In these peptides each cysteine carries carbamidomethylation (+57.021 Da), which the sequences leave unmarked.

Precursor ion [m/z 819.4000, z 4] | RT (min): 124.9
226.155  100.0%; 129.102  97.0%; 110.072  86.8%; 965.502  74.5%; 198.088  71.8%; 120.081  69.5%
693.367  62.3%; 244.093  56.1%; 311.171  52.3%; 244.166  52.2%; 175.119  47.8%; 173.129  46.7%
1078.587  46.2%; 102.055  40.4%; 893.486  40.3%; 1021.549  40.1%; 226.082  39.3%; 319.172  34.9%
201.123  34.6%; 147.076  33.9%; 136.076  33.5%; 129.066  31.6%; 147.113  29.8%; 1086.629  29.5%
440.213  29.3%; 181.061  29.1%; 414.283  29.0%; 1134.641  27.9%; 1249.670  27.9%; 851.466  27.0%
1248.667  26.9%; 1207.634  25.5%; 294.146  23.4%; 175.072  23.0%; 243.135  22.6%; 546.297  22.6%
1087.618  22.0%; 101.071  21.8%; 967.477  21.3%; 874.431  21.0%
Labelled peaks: [(101.071, "Q immonium"), (110.072, "H immonium"), (120.081, "F immonium"), (147.076, "a(2)"), (175.072, "b(2)"), (175.119, "y(1)"), (244.093, "b(3)-H2O"), (319.172, "y(3)"), (546.297, "y(5)"), (693.367, "y(6)"), (874.431, "y(16)^2"), (893.486, "y(8)"), (1021.549, "y(9)"), (1134.641, "y(10)"), (1248.667, "y(11)"), (1249.670, "y(11) M+1")]
Proposed peptides:
#1 SSSLNQQGAHSALSSASTSSHNLQSIFNIGSR as its M+1 isotope	about even, 40%
#2 SSSLN[Deamidated]QQGAHSALSSASTSSHNLQSIFNIGSR	less likely, 20%
#3 SSSLNQ[Deamidated]QGAHSALSSASTSSHNLQSIFNIGSR	less likely, 15%
#4 SSSLNQQ[Deamidated]GAHSALSSASTSSHNLQSIFNIGSR	less likely, 10%
Source protein: Matrin-3 (MATR3, P43243)

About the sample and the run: The sample was taken from Homo sapiens. Sample details: material: primary fibroblasts; treatment: untreated control; extract: nuclear protein fraction; method: LC-MS/MS Q Exactive, data-dependent, label-free. Note that fragmentation was by HCD.